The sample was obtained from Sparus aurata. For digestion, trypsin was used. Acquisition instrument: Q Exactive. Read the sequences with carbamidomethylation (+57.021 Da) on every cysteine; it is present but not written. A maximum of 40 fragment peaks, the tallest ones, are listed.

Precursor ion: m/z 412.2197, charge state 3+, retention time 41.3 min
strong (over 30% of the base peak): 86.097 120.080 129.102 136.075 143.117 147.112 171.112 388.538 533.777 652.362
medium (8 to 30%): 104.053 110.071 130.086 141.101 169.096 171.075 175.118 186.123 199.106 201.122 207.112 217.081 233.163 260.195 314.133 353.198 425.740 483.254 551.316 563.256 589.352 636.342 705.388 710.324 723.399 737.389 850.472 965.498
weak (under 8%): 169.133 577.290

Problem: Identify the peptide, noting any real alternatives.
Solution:
1. APTDLTGRFEK	confident

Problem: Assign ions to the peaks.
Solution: y1 147.112, y5 636.342, y6 737.389, y7 850.472, y7++ 425.740, y8 965.498, y8++ 483.254, y9++ 533.777, y10+++ 388.538, b2 169.096, y1-H2O 129.102, y1-NH3 130.086, a2 141.101, int. PT-CO 171.112, int. PT 199.106, int. TD 217.081, int. PTD 314.133, imm. L/I 86.097, imm. F 120.080